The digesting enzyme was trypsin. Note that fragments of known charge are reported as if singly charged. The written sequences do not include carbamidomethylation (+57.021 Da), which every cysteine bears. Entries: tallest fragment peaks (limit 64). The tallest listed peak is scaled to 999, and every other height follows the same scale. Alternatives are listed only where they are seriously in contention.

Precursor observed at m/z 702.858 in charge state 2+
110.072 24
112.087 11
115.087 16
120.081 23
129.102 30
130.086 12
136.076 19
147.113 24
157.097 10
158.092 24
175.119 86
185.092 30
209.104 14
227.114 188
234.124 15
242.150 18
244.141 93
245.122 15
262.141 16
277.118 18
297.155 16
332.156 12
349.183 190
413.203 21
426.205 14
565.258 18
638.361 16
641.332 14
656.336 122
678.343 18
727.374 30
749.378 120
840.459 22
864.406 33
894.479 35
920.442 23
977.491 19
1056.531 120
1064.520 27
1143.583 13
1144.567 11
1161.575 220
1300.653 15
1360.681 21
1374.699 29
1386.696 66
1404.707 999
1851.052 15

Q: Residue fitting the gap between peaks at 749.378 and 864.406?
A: That is a gap of 115.028, so it matches aspartate (D) (residue mass 115.027).

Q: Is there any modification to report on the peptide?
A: Nope.

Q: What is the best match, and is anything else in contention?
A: SRPSLDALTDSSR
Match probability: 0.99

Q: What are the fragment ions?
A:
immonium R-NH3 112.087
PS-CO internal 157.097
y1-NH3 158.092
y1 175.119
PS internal 185.092
b2-NH3 227.114
b2 244.141
y2-NH3 245.122
y3-NH3 332.156
y3 349.183
PSLD internal 413.203
y5 565.258
b6 656.336
y6 678.343
b7 727.374
y7 749.378
b8 840.459
y8 864.406
y9 977.491
b10 1056.531
y10 1064.520
y11 1161.575
y12-NH3 1300.653
precursor 1404.707

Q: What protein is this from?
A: Kinesin-related protein 4 (LOC118263352, A0A9R0F4D2, Spodoptera frugiperda), residues 2571 to 2583; the same sequence is also encoded elsewhere (other genes: 1).

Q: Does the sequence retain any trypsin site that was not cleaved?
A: None present.